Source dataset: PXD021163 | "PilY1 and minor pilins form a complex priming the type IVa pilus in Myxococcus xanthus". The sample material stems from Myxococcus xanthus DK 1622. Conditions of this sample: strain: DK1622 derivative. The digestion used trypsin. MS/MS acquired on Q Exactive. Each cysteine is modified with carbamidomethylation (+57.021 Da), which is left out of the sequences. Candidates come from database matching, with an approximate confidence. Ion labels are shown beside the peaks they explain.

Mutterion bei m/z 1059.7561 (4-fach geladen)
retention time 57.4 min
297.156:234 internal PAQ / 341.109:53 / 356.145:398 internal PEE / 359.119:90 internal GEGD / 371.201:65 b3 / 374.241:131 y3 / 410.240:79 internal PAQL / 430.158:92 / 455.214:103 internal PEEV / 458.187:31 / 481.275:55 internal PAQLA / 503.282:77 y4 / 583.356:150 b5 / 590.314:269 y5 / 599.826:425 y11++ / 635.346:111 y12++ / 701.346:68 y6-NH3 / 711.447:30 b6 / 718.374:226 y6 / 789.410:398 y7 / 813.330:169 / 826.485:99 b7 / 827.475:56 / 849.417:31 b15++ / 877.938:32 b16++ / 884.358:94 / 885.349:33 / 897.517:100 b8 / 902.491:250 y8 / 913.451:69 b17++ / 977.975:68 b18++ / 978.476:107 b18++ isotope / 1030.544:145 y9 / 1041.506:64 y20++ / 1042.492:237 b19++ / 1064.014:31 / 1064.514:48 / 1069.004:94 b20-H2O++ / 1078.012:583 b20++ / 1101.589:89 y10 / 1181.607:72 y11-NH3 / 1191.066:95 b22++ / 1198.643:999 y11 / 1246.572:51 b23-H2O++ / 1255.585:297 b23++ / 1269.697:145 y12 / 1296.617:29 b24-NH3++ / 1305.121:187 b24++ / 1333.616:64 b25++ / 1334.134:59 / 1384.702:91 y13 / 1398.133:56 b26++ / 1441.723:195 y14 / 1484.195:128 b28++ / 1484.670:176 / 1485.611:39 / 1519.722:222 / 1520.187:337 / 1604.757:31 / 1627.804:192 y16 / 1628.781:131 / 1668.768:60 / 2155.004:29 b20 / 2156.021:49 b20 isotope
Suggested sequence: VRDVIKDAPEETQSEGAEEAPEEVGEGDAPAQLAQSELNK
How sure: firm, 99%
Other candidates: none found
Modifications: none
Elemental formula: C176H283N49O72
Intensity explained: 82%
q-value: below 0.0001
Protein: RNA polymerase sigma factor RpoD (rpoD, P17531)
Protein positions: 259-298
Measured neutral mass: 4234.995 Da
Order taken from the database: V1-D3, V4-I5, P9-E15, P21-E22, L38-K40